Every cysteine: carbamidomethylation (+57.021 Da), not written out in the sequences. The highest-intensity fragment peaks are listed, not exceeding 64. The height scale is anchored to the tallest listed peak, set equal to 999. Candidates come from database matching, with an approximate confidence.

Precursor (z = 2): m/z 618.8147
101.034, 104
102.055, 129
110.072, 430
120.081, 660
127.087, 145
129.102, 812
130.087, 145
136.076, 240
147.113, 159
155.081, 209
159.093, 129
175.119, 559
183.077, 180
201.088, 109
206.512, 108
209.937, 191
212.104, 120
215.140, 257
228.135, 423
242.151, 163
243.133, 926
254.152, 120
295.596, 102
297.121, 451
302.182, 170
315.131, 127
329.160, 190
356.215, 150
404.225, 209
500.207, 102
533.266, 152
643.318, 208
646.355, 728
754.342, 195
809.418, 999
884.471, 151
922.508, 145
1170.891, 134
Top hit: EANLYLESAAR
Confidence in the match: 99%
PTMs: none | Chemical formula: C53H85N15O19 | Monoisotopic mass: 1235.6146 Da | Precursor mass error: +0.2 ppm | Intensity explained: 38% | From protein: Small ribosomal subunit protein uS2c (rps2, A0T0E0) | Residues: 52-62 | Organism: Phaeodactylum tricornutum | Neutral mass: 1235.615 Da | Order not fixed by the main ion series: E1-A2, S8-A10
Interpreted peaks: 809.418: y(7) | 646.355: y(6) | 175.119: y(1) | 297.121: b(3)-H2O | 136.076: Y immonium | 404.225: y(4) | 183.077: b(2)-H2O | 533.266: y(5) | 922.508: y(8) | 102.055: a(1) | 315.131: b(3) | 201.088: b(2)

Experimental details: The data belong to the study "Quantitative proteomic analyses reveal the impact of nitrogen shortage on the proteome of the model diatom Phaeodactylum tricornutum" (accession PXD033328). The sample analysed here came from Phaeodactylum tricornutum. Recorded for this sample: strain: Pt1 CCMP2561; material: cells; time: 7 days. Digestion was done with trypsin. Spectra were recorded on Q Exactive HF using HCD fragmentation.